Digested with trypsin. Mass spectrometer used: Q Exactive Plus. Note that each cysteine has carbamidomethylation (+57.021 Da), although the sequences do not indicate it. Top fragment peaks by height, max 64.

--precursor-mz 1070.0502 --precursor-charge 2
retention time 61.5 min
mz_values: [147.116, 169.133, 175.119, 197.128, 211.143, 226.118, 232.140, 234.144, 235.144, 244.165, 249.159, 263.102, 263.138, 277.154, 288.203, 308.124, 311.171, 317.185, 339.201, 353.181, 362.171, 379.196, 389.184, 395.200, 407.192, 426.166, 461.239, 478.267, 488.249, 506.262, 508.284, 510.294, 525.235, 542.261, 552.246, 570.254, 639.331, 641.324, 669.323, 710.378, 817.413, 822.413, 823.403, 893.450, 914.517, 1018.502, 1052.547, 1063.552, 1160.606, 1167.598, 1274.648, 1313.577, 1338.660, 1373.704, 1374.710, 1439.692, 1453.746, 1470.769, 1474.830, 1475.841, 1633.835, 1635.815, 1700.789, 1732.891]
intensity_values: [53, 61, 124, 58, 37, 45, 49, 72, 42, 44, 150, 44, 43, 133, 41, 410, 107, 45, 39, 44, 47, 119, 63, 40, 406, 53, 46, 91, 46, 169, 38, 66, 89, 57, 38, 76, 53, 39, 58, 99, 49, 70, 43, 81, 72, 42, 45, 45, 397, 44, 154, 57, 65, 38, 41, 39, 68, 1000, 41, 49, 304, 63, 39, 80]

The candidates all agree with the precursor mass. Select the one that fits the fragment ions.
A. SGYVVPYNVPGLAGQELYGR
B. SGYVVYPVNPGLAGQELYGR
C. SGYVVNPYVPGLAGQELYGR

B
In terms of matched b and y ions, the counts are 16 for A, 19 for B and 15 for C.

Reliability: near certain, 99%
Fragment matches: internal PV-CO = 169.133 | y1 = 175.119 | internal PV = 197.128 | y2 = 232.140 | internal YV-CO = 235.144 | internal LY-CO = 249.159 | internal YV = 263.138 | internal LY = 277.154 | b3 = 308.124 | internal PVN = 311.171 | internal PGLA = 339.201 | a4 = 379.196 | b4-H2O = 389.184 | y3 = 395.200 | b4 = 407.192 | a5 = 478.267 | b5-H2O = 488.249 | b5 = 506.262 | y4 = 508.284 | b6 = 669.323 | y15 2+ = 817.413 | y7 = 822.413 | y8 = 893.450 | y10 = 1063.552 | y11 = 1160.606 | y12 = 1274.648 | y13 = 1373.704 | b14 = 1374.710 | y14-NH3 = 1453.746 | y14 = 1470.769 | y15 = 1633.835 | y16 = 1732.891